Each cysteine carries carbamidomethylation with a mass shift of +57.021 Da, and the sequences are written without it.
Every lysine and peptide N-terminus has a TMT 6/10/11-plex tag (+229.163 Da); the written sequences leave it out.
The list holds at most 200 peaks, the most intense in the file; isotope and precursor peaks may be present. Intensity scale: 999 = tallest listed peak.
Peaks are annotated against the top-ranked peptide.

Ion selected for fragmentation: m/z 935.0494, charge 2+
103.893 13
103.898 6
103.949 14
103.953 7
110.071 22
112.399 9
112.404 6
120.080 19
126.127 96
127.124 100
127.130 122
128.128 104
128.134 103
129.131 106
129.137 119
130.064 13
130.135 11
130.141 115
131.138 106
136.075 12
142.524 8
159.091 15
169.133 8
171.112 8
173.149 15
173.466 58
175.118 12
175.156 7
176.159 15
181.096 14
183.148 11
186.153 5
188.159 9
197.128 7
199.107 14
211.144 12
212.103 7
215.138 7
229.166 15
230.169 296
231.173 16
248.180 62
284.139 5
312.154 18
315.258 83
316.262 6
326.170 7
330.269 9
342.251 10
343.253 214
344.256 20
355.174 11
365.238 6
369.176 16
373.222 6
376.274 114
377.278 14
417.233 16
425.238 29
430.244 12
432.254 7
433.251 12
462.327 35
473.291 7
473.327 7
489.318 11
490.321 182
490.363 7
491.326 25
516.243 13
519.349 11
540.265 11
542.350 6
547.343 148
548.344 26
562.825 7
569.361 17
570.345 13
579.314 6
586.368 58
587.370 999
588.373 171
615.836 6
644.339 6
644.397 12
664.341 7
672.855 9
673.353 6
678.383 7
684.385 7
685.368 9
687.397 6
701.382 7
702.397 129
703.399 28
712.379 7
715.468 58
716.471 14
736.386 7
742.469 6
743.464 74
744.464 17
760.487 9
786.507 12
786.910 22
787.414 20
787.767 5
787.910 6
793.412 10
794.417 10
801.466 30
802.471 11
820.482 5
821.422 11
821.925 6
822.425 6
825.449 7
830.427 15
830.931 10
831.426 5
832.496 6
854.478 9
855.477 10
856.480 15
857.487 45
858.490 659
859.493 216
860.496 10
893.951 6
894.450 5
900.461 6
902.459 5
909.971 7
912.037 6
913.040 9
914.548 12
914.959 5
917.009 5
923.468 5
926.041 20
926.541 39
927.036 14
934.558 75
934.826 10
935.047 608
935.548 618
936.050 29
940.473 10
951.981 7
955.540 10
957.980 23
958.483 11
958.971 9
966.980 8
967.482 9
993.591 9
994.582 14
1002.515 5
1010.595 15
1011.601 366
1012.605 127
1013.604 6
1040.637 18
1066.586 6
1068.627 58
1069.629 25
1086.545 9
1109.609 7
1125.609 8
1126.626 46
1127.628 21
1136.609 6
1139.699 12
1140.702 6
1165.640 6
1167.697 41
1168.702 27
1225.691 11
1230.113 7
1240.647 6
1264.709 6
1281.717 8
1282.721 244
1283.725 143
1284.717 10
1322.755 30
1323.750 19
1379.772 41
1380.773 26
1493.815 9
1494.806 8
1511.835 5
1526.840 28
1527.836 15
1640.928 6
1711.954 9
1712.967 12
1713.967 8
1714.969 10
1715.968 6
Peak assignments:
Imm-F	120.08
tag reporter	126.13
tag reporter	127.12
tag reporter	127.13
tag reporter	128.13
tag reporter	128.13
tag reporter	129.13
tag reporter	129.14
tag reporter	130.14
tag reporter	130.14
tag reporter	131.14
PV-CO internal	169.13
PL-CO internal	183.15
PV internal	197.13
PL internal	211.14
PN internal	212.10
tag ion	230.17
tag ion 13C	231.17
PVD internal	312.15
a1	315.26
a1 13C	316.26
DPL internal	326.17
b1	343.25
b1 13C	344.26
GPVD internal	369.18
y1	376.27
y1 13C	377.28
VDPL internal	425.24
a2	462.33
y2-NH3	473.29
b2	490.32
b2 13C	491.33
a3	519.35
b3	547.34
b3 13C	548.34
y3-H2O	569.36
y3-NH3	570.35
y3	587.37
y3 13C	588.37
b4	644.40
y4-H2O	684.39
y4-NH3	685.37
y4	702.40
y4 13C	703.40
a5	715.47
a5 13C	716.47
b5	743.46
b5 13C	744.46
y5	801.47
y5 13C	802.47
b6	858.49
b6 13C	859.49
b6 13C2	860.50
y6	914.55
p-H2O(2+)	926.04
p-H2O(2+) 13C	926.54
p-H2O(2+) 13C2	927.04
p(2+)	935.05
p(2+) 13C	935.55
p(2+) 13C2	936.05
b7	955.54
y7-H2O	993.59
y7-NH3	994.58
y7	1011.60
y7 13C	1012.61
y7 13C2	1013.60
a8	1040.64
b8	1068.63
b8 13C	1069.63
y8-NH3	1109.61
y8	1126.63
y8 13C	1127.63
a9	1139.70
a9 13C	1140.70
b9	1167.70
b9 13C	1168.70
y9	1225.69
b10-H2O	1264.71
b10	1282.72
b10 13C	1283.73
b10 13C2	1284.72
y10	1322.76
y10 13C	1323.75
b11	1379.77
b11 13C	1380.77
b12	1493.82
b12 13C	1494.81
y12	1526.84
y12 13C	1527.84
ID: LFGPVDPLVDPNK
Estimated confidence: 99%
Modifications: only the fixed ones
Formula: C82[13C]8H143N17[15N]2O23
Calculated mass: 1868.0813 Da
Mass error: +1.6 ppm
Explained intensity: 86%
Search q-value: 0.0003
From protein: Presequence protease, mitochondrial (CTHT_0066280, G0SGG8)
Organism: Chaetomium thermophilum

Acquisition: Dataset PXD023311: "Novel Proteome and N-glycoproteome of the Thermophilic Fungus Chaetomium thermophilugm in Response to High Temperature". Sample origin: Thermochaetoides thermophila. Sample details: strain: CGMCC 3.17990; material: mycelium; medium: CCM medium; time: 3 days growth; temperature: 30, 50 and 55 °C mixed in one TMT set; fraction: 8. The proteins were cleaved with trypsin. Instrument: Q Exactive Plus, HCD.